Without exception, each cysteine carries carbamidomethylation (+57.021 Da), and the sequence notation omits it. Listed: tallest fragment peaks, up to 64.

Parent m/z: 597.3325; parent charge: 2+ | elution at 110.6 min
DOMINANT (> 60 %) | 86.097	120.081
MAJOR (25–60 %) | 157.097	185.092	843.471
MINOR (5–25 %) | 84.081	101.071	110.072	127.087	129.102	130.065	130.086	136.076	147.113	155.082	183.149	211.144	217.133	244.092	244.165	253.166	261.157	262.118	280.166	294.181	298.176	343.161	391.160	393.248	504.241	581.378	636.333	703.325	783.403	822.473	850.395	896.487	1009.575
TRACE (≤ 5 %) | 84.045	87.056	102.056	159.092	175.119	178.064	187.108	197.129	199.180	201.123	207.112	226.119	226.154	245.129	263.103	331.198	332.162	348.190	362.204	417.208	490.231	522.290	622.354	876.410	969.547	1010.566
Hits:
1. SPILFNEVFK, 0.99
Calculated mass: 1192.6492 Da
Error: +1.0 ppm
Bond coverage: 8 of 9
Taxon: Glycine max
Observed mass: 1192.650 Da
Marked peaks:
84.045 → imm E-18
84.081 → imm K-17
86.097 → imm L/I
87.056 → imm N
102.056 → imm E
120.081 → imm F
129.102 → y1-18
130.086 → y1-17
147.113 → y1
157.097 → a2
183.149 → PI-28 internal
185.092 → b2
211.144 → PI internal
244.092 → NE internal
262.118 → FN internal
280.166 → b3-18
294.181 → y2
298.176 → b3
343.161 → NEV internal
391.160 → FNE internal
393.248 → y3
490.231 → FNEV internal
522.290 → y4
636.333 → y5
783.403 → y6
896.487 → y7
1009.575 → y8
Probably co-isolated: LRPTLFDVFGEDASPK [z=3] - y2 244.165, y3 331.198, b5 581.378, y7 703.325, b7 843.471, y8 850.395

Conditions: Source organism: Glycine max. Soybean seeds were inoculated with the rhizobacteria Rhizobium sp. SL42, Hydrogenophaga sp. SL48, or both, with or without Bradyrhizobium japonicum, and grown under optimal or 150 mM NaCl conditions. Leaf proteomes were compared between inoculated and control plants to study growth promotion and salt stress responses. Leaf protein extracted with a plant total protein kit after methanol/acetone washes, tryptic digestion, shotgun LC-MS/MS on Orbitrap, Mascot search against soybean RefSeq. Proteolytic enzyme: trypsin. Analysis was carried out on Q Exactive HF.